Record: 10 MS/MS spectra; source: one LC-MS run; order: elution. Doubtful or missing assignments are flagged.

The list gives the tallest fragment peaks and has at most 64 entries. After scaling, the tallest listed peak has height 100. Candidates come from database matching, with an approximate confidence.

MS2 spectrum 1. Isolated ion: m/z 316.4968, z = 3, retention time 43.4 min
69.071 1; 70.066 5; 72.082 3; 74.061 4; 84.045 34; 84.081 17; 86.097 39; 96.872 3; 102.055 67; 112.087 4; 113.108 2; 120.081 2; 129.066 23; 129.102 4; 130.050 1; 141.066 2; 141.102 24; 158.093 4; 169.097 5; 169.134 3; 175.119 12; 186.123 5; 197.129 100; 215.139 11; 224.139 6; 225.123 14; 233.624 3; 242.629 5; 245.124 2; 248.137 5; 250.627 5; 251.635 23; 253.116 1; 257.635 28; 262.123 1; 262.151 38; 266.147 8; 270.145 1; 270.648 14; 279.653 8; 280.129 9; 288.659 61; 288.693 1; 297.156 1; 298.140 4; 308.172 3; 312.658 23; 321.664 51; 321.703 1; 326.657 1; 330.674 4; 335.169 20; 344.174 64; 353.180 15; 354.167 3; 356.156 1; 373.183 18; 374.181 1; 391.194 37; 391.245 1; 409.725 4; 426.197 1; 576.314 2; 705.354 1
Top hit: EIEK[Carbamidomethyl]ESR 75%
Ions assigned:
imm. E-H2O	84.045
imm. L/I	86.097
a1	102.055
imm. R-NH3	112.087
y1-NH3	158.093
y1	175.119
a2	215.139
b2-H2O	225.123
y2-NH3	245.124
y2	262.151
b4-H2O 2+	270.145
y4-H2O 2+	279.653
y4 2+	288.659
y5-H2O 2+	344.174
y5 2+	353.180
b3-H2O	354.167
y3-H2O	373.183
y3	391.194
y6 2+	409.725
y4	576.314
y5	705.354

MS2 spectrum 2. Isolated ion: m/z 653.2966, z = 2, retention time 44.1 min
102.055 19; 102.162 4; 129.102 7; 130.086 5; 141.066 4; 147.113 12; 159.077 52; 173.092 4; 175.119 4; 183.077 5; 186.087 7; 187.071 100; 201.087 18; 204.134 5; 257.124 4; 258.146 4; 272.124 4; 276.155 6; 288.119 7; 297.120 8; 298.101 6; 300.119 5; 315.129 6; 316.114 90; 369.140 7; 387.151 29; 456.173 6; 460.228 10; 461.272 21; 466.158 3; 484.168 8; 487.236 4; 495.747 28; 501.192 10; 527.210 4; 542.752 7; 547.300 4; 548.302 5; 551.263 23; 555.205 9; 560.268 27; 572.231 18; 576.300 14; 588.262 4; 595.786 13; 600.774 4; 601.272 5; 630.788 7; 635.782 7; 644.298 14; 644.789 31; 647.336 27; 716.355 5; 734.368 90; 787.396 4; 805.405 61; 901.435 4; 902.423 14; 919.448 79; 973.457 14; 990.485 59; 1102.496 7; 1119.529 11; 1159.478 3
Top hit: DAEANASADK[Carbamidomethyl]EK 40%
Ions assigned:
imm. E	102.055
y1-H2O	129.102
y1-NH3	130.086
y1	147.113
a2	159.077
int(AE-CO)	173.092
int(AE-H2O)	183.077
int(AN)	186.087
b2	187.071
int(AE)	201.087
int(ANA)	257.124
y2-H2O	258.146
int(AEA)	272.124
y2	276.155
a3	288.119
int(EAN-H2O)	297.120
b3-H2O	298.101
int(EAN)	315.129
b3	316.114
b4-H2O	369.140
b4	387.151
y8 2+	460.228
y3	461.272
b5-NH3	484.168
y9-NH3 2+	487.236
y9 2+	495.747
b5	501.192
y10-H2O 2+	551.263
b6-NH3	555.205
y10 2+	560.268
b6	572.231
y4	576.300
y11 2+	595.786
precursor-H2O 2+	644.298
precursor-NH3 2+	644.789
y5	647.336
y6-H2O	716.355
y6	734.368
y7-H2O	787.396
y7	805.405
y8-H2O	901.435
y8-NH3	902.423
y8	919.448
y9-NH3	973.457
y9	990.485
y10-NH3	1102.496
y10	1119.529
b11	1159.478

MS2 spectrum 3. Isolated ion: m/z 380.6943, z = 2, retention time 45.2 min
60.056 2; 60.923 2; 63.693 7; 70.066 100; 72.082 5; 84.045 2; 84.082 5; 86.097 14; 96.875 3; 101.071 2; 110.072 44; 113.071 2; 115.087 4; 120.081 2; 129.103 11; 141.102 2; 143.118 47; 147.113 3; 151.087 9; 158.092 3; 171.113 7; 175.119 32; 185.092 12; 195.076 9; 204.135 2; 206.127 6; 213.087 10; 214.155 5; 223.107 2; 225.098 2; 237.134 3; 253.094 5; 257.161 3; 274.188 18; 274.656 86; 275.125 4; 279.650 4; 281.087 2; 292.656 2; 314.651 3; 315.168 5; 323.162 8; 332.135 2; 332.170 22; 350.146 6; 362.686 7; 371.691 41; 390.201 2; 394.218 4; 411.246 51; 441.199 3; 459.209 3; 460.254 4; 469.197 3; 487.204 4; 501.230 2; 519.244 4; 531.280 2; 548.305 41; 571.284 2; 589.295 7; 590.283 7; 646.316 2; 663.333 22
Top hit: [Carbamidomethyl]-LAEDAGK 75%
Ions assigned:
imm. E-H2O	84.045
imm. K-NH3	84.082
imm. L/I	86.097
y1-H2O	129.103
a1	143.118
y1	147.113
b1	171.113
y2	204.135
a2	214.155
y3-H2O	257.161
precursor-H2O 2+	371.691
y4	390.201
y5-H2O	501.230
y5	519.244
y6	590.283

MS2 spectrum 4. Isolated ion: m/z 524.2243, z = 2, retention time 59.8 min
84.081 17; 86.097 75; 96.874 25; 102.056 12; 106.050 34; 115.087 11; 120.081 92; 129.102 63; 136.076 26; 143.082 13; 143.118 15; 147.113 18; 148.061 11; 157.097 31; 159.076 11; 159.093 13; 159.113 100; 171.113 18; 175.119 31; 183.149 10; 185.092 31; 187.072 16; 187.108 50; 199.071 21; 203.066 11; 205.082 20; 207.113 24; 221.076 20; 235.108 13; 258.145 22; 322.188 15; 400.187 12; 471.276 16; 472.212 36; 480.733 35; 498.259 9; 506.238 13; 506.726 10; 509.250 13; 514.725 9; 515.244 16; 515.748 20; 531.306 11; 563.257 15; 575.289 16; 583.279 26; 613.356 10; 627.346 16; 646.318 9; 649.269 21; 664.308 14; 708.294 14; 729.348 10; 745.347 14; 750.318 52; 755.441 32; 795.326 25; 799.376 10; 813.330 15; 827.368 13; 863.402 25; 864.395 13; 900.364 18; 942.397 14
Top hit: FSGRN[Deamidated]TYDS 98%
Modified residues: deamidation on N5 | Monoisotopic mass: 1046.4305 Da
Ions assigned:
y1	106.050
imm. F	120.081
imm. Y	136.076
y2-H2O	203.066
a2	207.113
y2	221.076
b2	235.108
b5	563.257
b6	664.308
y7-H2O	795.326
a7	799.376
y7	813.330
b7	827.368
y8	900.364
b8	942.397

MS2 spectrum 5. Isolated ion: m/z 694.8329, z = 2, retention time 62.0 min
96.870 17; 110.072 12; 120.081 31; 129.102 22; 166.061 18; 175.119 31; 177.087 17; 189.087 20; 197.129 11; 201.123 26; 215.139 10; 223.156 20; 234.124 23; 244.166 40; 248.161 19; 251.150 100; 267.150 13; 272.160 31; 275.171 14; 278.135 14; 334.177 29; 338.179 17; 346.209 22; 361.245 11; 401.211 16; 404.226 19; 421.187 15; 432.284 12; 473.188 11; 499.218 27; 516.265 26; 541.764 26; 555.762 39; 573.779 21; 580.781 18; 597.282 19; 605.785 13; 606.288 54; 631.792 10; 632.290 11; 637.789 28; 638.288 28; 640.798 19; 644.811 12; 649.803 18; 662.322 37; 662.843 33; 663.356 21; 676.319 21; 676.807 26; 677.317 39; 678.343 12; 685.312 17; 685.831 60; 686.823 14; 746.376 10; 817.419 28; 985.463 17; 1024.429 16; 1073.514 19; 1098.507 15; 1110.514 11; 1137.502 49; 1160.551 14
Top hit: LHGC[Carbamidomethyl]RPM[Oxidation]EITSA via the M+1 peak 98%
Modified residues: carbamidomethylation on C4 and oxidation on M7 | Monoisotopic mass: 1386.6384 Da
Ions assigned:
imm. H	110.072
y2	177.087
a2	223.156
b2	251.150
y3	278.135
b8 2+	499.218
b9 2+	555.762
b10-H2O 2+	597.282
y11-CH4SO 2+	605.785
b10 2+	606.288
y11 2+	637.789
y11 2+ iso1	638.288
b11-H2O 2+	640.798
b11 2+	649.803
precursor-CH4SO 2+	662.322
b9	1110.514
y10	1137.502

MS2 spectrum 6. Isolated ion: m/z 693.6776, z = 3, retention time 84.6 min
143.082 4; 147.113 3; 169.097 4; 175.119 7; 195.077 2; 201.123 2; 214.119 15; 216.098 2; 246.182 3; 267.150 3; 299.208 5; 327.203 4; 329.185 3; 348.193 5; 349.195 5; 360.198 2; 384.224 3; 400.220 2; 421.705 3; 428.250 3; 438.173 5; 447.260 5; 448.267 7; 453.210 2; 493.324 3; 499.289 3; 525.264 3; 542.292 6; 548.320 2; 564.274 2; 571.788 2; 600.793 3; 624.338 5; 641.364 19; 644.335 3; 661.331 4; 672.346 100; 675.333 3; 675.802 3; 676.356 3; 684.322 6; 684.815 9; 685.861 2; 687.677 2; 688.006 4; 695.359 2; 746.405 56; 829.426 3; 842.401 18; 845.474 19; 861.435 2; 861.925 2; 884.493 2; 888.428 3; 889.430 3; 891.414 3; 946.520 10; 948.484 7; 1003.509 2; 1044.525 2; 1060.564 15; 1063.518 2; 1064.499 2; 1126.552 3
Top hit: [Carbamidomethyl]-SGRPTRPGFEGGQM[Oxidation]PLYR 30%
Ions assigned:
y1	175.119
y4	548.320
b10 2+	571.788
precursor-CH4SO 3+	672.346
y12-NH3 2+	675.802
y12 2+	684.322
precursor-H2O 3+	687.677
precursor-NH3 3+	688.006
y5	695.359
y15-CH4SO 2+	829.426
y15 2+	861.435

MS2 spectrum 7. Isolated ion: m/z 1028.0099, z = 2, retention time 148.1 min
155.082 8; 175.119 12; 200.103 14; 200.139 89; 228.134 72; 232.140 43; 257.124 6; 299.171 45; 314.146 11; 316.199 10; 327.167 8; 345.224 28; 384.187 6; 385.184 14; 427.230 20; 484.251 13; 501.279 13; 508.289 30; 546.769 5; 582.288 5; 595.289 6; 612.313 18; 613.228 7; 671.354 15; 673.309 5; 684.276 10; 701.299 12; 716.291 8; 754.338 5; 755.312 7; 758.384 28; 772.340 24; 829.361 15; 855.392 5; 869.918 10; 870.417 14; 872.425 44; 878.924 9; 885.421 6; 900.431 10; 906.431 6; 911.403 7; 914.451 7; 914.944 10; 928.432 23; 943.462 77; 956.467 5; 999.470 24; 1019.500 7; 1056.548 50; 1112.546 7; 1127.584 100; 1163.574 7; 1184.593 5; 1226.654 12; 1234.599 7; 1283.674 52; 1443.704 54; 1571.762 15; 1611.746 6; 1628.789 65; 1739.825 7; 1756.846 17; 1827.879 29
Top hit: [Carbamidomethyl]-AVAQGQC[Carbamidomethyl]GVALANSYYLGR 55%
Ions assigned:
y1	175.119
int(AQ)	200.103
a2	200.139
b2	228.134
y2	232.140
int(AQG)	257.124
b3	299.171
int(QGQ)	314.146
y3	345.224
int(AQGQ)	385.184
b4	427.230
b5	484.251
y4	508.289
b6-NH3	595.289
b6	612.313
y5	671.354
b7-NH3	755.312
y6	758.384
b7	772.340
b8	829.361
y7-NH3	855.392
y16-H2O 2+	869.918
y16-NH3 2+	870.417
y7	872.425
y16 2+	878.924
a9	900.431
b9-NH3	911.403
y17 2+	914.451
b9	928.432
y8	943.462
b10	999.470
precursor-NH3 2+	1019.500
y9	1056.548
b11	1112.546
y10	1127.584
y11	1226.654
y12	1283.674
y13	1443.704
y14	1571.762
y15-NH3	1611.746
y15	1628.789
y16-NH3	1739.825
y16	1756.846
y17	1827.879

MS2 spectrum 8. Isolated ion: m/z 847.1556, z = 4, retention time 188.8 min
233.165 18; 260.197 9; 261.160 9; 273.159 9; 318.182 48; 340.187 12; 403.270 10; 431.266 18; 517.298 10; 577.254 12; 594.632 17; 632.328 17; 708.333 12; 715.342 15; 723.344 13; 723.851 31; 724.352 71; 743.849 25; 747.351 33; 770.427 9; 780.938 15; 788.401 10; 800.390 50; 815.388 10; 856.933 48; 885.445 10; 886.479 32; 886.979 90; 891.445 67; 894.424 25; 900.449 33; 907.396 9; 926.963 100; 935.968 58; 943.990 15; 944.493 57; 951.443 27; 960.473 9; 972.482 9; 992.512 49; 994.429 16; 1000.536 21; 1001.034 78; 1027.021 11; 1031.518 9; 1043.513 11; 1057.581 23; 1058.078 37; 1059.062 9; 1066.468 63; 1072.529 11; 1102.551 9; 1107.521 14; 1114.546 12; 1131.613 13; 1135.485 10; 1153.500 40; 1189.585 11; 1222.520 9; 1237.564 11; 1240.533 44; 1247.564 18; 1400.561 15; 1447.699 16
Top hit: FTQGYRPMEHPAALLSALC[Carbamidomethyl]SSN[Deamidated]GFDDEQLK via the M+2 peak 90%
Modified residues: carbamidomethylation on C19 and deamidation on N22 | Monoisotopic mass: 3382.5598 Da
Ions assigned:
y2	260.197
y4	517.298
y10 2+	577.254
y5	632.328
b12 2+	708.333
b13 2+	743.849
y6	747.351
b14 2+	800.390
b15 2+	856.933
b16-H2O 2+	891.445
y7	894.424
b16 2+	900.449
b17-H2O 2+	926.963
b17 2+	935.968
y8	951.443
b18 2+	992.512
y9	1066.468
b19 2+	1072.529
b20-NH3 2+	1107.521
y10-H2O	1135.485
y10	1153.500
y11-H2O	1222.520
y11	1240.533
b10	1247.564
y12	1400.561

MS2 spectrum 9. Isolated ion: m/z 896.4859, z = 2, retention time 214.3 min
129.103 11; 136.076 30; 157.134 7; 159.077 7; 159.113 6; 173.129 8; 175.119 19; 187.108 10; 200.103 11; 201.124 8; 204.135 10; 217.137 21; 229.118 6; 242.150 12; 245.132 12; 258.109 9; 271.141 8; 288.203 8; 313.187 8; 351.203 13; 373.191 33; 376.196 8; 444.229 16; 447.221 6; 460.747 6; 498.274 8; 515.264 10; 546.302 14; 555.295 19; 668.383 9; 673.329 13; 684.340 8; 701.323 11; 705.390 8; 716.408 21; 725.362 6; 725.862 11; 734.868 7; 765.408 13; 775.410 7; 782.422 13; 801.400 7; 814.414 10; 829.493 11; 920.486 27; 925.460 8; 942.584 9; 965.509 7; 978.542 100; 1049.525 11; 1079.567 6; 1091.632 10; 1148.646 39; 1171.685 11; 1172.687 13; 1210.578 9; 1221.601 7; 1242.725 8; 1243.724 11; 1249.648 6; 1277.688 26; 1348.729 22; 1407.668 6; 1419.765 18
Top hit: MLQAAEGLPVNLGFFGK 90%
Modified residues: none | Monoisotopic mass: 1790.9389 Da
Ions assigned:
y1-H2O	129.103
y2-NH3	187.108
int(QA)	200.103
y2	204.135
a2	217.137
int(LQ)	242.150
b2	245.132
int(AEG)	258.109
int(QAA)	271.141
int(LQA)	313.187
y3	351.203
b3	373.191
b4	444.229
y4	498.274
b5	515.264
y5	555.295
y6	668.383
b7	701.323
y7	782.422
b8	814.414
y9	978.542
y10	1091.632
y11	1148.646
y12	1277.688
y13	1348.729
y14	1419.765

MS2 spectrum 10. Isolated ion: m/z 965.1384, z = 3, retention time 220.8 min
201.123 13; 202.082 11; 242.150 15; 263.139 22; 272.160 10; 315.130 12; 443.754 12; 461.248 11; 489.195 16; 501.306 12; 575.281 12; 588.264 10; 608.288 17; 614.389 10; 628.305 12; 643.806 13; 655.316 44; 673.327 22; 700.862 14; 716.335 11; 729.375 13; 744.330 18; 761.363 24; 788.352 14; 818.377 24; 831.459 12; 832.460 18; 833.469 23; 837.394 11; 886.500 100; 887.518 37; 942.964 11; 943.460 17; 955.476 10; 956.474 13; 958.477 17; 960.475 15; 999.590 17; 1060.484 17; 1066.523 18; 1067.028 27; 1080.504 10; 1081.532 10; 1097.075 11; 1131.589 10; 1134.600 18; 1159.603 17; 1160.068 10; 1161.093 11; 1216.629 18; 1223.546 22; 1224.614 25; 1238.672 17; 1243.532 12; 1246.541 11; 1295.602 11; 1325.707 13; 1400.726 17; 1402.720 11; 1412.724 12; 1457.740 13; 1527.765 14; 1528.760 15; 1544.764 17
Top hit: FLNEAWPEFDVSGPSGC[Carbamidomethyl]LPTTEALVR via the M+1 peak 90%
Modified residues: carbamidomethylation on C17 | Monoisotopic mass: 2891.3800 Da
Ions assigned:
int(NEA)	315.130
y8 2+	443.754
int(PEFD)	489.195
b5	575.281
int(PEFDV)	588.264
y13 2+	700.862
y14 2+	729.375
b6-NH3	744.330
b6	761.363
y8	886.500
y9	999.590
y20 2+	1066.523
y20 2+ iso1	1067.028
y10	1159.603
y11	1216.629
y13	1400.726
y14	1457.740
y15-NH3	1527.765
y15-NH3 iso1	1528.760
y15	1544.764

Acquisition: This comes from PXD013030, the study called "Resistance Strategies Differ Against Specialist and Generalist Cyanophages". Sample conditions: organism: Synechococcus; treatment: cyanophage infection. Digest: trypsin. The spectra come from Q Exactive, and fragmentation was by HCD.